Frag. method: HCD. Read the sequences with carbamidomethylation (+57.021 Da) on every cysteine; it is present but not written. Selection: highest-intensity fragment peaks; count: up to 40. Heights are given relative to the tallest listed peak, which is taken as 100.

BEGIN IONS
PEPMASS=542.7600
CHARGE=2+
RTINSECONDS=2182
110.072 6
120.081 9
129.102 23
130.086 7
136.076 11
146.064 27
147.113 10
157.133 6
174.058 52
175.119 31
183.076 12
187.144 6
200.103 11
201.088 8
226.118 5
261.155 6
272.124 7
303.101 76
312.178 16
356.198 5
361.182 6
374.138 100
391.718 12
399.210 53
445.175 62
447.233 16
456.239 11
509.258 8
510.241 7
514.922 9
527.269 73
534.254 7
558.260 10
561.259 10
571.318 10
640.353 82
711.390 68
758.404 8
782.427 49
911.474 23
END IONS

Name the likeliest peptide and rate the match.
(ac)-MEAALQSHR
Est. probability: 90%

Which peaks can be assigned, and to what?
110.072 immonium H; 146.064 a1; 174.058 b1; 175.119 y1; 183.076 int. EA-H2O; 201.088 int. EA; 272.124 int. EAA; 303.101 b2; 312.178 y2; 356.198 y6(2+); 374.138 b3; 391.718 y7(2+); 399.210 y3; 445.175 b4; 447.233 y8-H2O(2+); 456.239 y8(2+); 509.258 y4-H2O; 510.241 y4-NH3; 527.269 y4; 534.254 parent-NH3(2+); 558.260 b5; 640.353 y5; 711.390 y6; 782.427 y7; 911.474 y8